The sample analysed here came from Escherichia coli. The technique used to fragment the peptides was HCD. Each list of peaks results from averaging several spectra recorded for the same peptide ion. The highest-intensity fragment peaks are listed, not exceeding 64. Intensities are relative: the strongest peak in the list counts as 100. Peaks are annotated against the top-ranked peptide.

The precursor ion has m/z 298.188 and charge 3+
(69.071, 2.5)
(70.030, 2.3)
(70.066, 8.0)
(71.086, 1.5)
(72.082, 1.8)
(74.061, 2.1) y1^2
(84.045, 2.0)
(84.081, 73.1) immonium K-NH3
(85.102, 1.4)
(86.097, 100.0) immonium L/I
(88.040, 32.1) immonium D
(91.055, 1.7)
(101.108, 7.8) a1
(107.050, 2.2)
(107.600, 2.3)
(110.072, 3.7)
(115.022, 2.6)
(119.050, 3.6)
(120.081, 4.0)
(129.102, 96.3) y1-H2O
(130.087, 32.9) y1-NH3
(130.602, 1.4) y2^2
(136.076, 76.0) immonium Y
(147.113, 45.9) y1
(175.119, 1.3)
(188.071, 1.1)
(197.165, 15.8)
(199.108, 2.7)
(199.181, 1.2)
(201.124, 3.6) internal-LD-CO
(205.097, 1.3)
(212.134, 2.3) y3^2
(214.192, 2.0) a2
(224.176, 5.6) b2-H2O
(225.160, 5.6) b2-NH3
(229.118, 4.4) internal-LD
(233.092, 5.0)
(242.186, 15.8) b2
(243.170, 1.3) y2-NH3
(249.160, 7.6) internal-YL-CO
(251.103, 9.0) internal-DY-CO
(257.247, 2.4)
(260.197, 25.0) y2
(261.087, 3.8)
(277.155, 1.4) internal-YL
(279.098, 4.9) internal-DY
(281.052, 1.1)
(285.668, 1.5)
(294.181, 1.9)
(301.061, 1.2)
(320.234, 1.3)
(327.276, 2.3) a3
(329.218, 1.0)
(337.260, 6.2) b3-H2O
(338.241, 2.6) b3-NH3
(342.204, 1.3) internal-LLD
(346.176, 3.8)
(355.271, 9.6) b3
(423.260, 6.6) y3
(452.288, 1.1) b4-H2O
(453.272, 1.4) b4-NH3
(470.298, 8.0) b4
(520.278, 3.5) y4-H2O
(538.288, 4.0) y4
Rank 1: KLLDYLK
Match confidence: 0.50
Other possibilities: KIIDYIK, probability 0.50
These differ only by I and L, which have the same mass.